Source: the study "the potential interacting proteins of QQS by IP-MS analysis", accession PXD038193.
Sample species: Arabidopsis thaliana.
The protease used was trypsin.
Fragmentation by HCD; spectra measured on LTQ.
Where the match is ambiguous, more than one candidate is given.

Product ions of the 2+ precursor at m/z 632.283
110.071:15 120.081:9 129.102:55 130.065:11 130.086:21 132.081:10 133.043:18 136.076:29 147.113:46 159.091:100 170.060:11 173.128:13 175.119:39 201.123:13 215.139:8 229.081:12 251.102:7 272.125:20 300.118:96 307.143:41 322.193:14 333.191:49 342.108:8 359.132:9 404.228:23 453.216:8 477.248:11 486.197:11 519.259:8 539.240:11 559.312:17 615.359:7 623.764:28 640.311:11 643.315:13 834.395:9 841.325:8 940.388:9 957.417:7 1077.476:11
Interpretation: WGDAGHYAVC[+57.0215]K
ID confidence: firm, 99%
Next best: nothing close
Molecular formula: C56H78N16O16S
Matched intensity: 51%
Backbone bonds with an ion: 7 of 10
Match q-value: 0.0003
Observed mass: 1262.551 Da
Stretches of unproven order: G2-D3, G5-H6, A8-V9
Assigned peaks:
147.113 → y1
307.143 → y2
477.248 → y4
640.311 → y5
834.395 → y7
453.216 → y8++
1077.476 → y10
539.240 → y10++
359.132 → b3
957.417 → b9
129.102 → y1-H2O
130.086 → y1-NH3
623.764 → p-NH3++
110.071 → immonium H
133.043 → immonium C(cam)
136.076 → immonium Y
159.091 → immonium W